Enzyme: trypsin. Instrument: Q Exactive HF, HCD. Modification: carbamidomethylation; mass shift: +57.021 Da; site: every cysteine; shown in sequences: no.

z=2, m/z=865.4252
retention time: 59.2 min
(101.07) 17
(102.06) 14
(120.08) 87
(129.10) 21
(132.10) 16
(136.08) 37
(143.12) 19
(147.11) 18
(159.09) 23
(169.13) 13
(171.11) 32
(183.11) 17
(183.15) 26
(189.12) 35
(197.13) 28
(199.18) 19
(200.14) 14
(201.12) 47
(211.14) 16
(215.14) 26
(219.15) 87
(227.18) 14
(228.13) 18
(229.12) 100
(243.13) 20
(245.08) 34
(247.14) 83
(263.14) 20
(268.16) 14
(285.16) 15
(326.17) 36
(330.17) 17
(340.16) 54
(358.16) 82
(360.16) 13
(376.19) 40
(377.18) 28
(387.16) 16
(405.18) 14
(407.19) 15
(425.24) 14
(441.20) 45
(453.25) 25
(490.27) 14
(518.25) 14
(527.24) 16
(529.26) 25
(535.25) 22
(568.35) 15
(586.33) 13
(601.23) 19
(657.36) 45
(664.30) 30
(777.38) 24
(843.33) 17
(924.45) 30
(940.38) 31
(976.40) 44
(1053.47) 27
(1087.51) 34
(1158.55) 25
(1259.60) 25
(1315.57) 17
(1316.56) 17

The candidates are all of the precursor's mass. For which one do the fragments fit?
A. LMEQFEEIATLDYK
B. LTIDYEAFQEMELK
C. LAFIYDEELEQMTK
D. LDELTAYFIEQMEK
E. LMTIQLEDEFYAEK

Answer: D
How many b and y ions does each candidate match? 1 for A, 4 for B, 1 for C, 10 for D and 1 for E.

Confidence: confident
Peak identities:
- imm Q, 101.07
- imm E, 102.06
- imm F, 120.08
- y1-H2O, 129.10
- imm Y, 136.08
- y1, 147.11
- a2, 201.12
- b2, 229.12
- a3, 330.17
- b3, 358.16
- y4, 535.25
- y5, 664.30
- y6, 777.38
- y7, 924.45
- y8, 1087.51
- y9, 1158.55
- y10, 1259.60